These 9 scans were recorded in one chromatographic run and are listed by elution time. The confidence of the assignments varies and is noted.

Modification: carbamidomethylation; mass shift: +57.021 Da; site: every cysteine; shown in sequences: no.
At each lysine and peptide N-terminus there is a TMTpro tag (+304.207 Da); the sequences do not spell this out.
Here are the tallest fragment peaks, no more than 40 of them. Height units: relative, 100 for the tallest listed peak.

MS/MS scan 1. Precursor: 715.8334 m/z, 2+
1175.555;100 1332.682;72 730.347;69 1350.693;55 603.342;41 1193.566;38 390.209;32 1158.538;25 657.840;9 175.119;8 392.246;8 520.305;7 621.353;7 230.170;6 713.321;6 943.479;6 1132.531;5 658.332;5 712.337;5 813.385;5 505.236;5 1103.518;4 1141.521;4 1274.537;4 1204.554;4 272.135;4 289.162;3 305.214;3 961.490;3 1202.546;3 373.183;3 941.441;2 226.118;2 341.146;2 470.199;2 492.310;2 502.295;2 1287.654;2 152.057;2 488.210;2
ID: SQT(+79.97)PQDTNR, very high, 99%
Chemical formula: C48[13C]7H93N16[15N]2O24P
Calculated monoisotopic mass: 1429.6523 Da
Bond coverage: 7 of 8
Organism: Mus musculus
Assigned peaks: 175.119 = y1; 272.135 = y2-NH3; 289.162 = y2; 305.214 = intact tag; 341.146 = int PQD; 373.183 = y3-NH3; 390.209 = y3; 392.246 = b1; 488.210 = y4-NH3; 492.310 = a2; 502.295 = b2-H2O; 505.236 = y4; 520.305 = b2; 603.342 = b3-H3PO4; 712.337 = y6-H2O; 713.321 = y6-NH3; 730.347 = y6; 813.385 = y7-H3PO4; 941.441 = y8-H3PO4; 943.479 = b6-H3PO4

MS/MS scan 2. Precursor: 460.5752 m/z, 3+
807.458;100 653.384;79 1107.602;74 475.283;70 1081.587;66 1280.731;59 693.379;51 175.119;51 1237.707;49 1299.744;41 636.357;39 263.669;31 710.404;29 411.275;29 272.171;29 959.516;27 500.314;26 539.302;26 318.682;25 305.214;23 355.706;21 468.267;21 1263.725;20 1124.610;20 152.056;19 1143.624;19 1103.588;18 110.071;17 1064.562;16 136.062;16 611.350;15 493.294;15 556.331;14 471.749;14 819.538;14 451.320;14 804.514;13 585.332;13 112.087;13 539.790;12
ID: TS(+79.97)PGPAGRPR, moderate, 65%; alternatively T(+79.97)SPGPAGRPR, very low, 35%
Organism: Mus musculus
Assigned peaks under the best match: 112.087 = immonium R-NH3; 175.119 = y1; 272.171 = y2; 305.214 = intact tag; 318.682 = y6-NH3^2; 355.706 = y7^2; 468.267 = y4-NH3; 475.283 = b2-H3PO4; 539.302 = y5-NH3; 556.331 = y5; 636.357 = y6-NH3; 653.384 = y6; 693.379 = y7-NH3; 710.404 = y7; 807.458 = y8

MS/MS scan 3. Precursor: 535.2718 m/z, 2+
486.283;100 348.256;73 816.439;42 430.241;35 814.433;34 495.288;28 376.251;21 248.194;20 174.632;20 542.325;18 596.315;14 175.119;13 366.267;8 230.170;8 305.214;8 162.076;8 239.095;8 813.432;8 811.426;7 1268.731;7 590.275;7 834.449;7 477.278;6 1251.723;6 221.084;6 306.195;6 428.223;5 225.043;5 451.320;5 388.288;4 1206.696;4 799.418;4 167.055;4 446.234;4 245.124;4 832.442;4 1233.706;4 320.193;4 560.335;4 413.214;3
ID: APS(+79.97)PASR, high, 95%
Chemical formula: C36[13C]7H74N11[15N]2O16P
Calculated monoisotopic mass: 1068.5290 Da
Bond coverage: 3 of 6
Organism: Mus musculus
Assigned peaks: 175.119 = y1; 245.124 = y2-NH3; 305.214 = intact tag; 348.256 = a1; 376.251 = b1; 413.214 = y4-NH3; 430.241 = y4; 486.283 = parent-H3PO4^2; 542.325 = b3-H3PO4; 596.315 = y6-H3PO4

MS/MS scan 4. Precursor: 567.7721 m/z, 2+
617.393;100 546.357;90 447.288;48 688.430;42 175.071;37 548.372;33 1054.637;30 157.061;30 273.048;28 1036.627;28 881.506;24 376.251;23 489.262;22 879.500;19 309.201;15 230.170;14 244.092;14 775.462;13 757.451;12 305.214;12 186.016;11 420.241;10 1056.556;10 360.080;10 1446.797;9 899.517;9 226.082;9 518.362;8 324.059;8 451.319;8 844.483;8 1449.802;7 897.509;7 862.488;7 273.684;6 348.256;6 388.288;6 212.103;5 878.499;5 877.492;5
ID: AAVAASSSS(+79.97), high, 90%; alternatively AAVAASSS(+79.97)S, very low, 10%
Chemical formula: C37[13C]7H77N10[15N]2O20P
Calculated monoisotopic mass: 1133.5290 Da
Bond coverage: 8 of 8
Assigned peaks under the best match: 175.071 = y2-H3PO4; 186.016 = y1; 273.048 = y2; 305.214 = intact tag; 348.256 = a1; 360.080 = y3; 376.251 = b1; 447.288 = b2; 518.362 = a3; 546.357 = b3; 617.393 = b4; 688.430 = b5; 757.451 = b6-H2O; 775.462 = b6; 844.483 = b7-H2O; 862.488 = b7

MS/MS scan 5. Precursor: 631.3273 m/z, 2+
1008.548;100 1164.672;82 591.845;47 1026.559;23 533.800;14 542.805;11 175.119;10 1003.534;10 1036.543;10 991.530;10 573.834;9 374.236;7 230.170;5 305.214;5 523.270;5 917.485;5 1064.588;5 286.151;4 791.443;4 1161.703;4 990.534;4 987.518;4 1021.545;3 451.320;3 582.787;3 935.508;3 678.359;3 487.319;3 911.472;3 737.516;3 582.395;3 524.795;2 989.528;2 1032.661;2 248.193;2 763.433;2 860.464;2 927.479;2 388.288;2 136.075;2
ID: S(+79.97)ISSTVQR, moderate, 80%; alternatively something else, very low, 20%
Assigned peaks: 175.119 = y1; 286.151 = y2-NH3; 305.214 = intact tag; 487.319 = b2-H3PO4

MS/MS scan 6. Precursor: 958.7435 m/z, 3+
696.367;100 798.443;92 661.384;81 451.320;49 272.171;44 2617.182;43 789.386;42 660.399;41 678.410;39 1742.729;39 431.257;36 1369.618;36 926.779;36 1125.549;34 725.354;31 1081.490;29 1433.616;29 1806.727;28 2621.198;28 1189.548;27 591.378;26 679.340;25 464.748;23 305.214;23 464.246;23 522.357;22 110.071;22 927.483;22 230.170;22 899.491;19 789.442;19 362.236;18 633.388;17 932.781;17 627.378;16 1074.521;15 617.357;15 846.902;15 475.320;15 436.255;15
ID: GLGEHEM(+15.99)DEDEEDYESS(+79.97)AK, high, 90%; alternatively GLGEHEM(+15.99)DEDEEDYES(+79.97)SAK, very low, 10%
Chemical formula: C103[13C]14H179N24[15N]4O51PS
Calculated monoisotopic mass: 2873.2083 Da
Bond coverage: 11 of 18
Organism: Mus musculus
Assigned peaks under the best match: 110.071 = immonium H; 305.214 = intact tag; 362.236 = b1; 451.320 = y1; 464.246 = b6^2; 464.748 = b6^2 isotope; 475.320 = b2; 522.357 = y2; 591.378 = y3-H3PO4; 633.388 = a4; 661.384 = b4; 678.410 = y4-H3PO4; 798.443 = b5; 899.491 = a6; 927.483 = b6; 1074.521 = b7; 1125.549 = b8-CH4SO; 1189.548 = b8; 1369.618 = b10-CH4SO; 1433.616 = b10; 1742.729 = b13-CH4SO; 1806.727 = b13

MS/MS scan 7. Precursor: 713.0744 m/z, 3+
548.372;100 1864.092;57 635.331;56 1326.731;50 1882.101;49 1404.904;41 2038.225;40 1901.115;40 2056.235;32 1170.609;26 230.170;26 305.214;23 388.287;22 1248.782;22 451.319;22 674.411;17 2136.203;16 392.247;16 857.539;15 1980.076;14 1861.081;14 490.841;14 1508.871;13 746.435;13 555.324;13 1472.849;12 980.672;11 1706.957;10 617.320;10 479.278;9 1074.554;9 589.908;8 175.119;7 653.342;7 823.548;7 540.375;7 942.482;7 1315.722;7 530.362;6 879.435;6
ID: SSSS(+79.97)PEVVKPK, high, 85%; alternatively SSS(+79.97)SPEVVKPK, very low, 15%
Chemical formula: C73[13C]21H161N16[15N]6O30P
Calculated monoisotopic mass: 2136.2013 Da
Bond coverage: 8 of 10
Organism: Mus musculus
Assigned peaks under the best match: 305.214 = intact tag; 392.247 = b1; 451.319 = y1; 479.278 = b2; 490.841 = y3^2; 530.362 = y2-H2O; 540.375 = y4^2; 548.372 = y2; 589.908 = y5^2; 635.331 = b4-H3PO4; 746.435 = b9-H3PO4^2; 857.539 = int PEVVK; 980.672 = y3; 1404.904 = y7

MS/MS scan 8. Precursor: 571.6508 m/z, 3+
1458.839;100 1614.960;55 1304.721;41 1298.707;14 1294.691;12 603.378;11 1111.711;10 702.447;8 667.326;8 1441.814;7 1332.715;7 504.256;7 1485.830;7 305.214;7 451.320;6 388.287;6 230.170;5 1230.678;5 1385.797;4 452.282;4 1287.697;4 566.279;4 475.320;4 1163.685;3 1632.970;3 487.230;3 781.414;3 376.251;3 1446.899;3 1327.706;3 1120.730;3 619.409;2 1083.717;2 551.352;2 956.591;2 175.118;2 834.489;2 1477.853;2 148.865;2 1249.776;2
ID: FVQKPYS(+79.97)R, high, 90%
Chemical formula: C64[13C]14H124N15[15N]4O21P
Calculated monoisotopic mass: 1711.9308 Da
Bond coverage: 4 of 7
Organism: Mus musculus
Assigned peaks: 175.118 = y1; 305.214 = intact tag; 452.282 = b1; 504.256 = y4-H3PO4; 551.352 = b2; 1083.717 = a4; 1111.711 = b4; 1163.685 = y7-H3PO4

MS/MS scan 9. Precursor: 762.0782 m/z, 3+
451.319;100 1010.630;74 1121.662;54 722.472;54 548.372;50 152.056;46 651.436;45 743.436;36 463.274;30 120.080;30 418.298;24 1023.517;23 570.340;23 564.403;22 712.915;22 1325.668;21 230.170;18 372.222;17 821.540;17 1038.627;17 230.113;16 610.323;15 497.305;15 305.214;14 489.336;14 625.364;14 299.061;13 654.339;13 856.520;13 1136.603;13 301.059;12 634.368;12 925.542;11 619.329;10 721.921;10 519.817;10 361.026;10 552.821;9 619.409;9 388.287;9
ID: LAGS(+79.97)QLS(+79.97)ITQVASIK, high, 95%
Chemical formula: C82[13C]14H170N20[15N]4O34P2
Calculated monoisotopic mass: 2283.2138 Da
Bond coverage: 7 of 14
Organism: Mus musculus
Assigned peaks: 305.214 = intact tag; 418.298 = b1; 451.319 = y1; 489.336 = b2; 564.403 = y2; 651.436 = y3; 722.472 = y4; 743.436 = b5-H3PO4; 821.540 = y5; 856.520 = b6-H3PO4; 1023.517 = b7-H3PO4; 1136.603 = b8-H3PO4

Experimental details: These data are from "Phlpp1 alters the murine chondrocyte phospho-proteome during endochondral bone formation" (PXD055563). The sample was sourced from Mus musculus. Experimental condition: material: chondrocytes; extract: phosphopeptide enriched (Fe-NTA); fraction: 03. Proteolysis was carried out with trypsin. The instrument in this experiment was Orbitrap Fusion Lumos.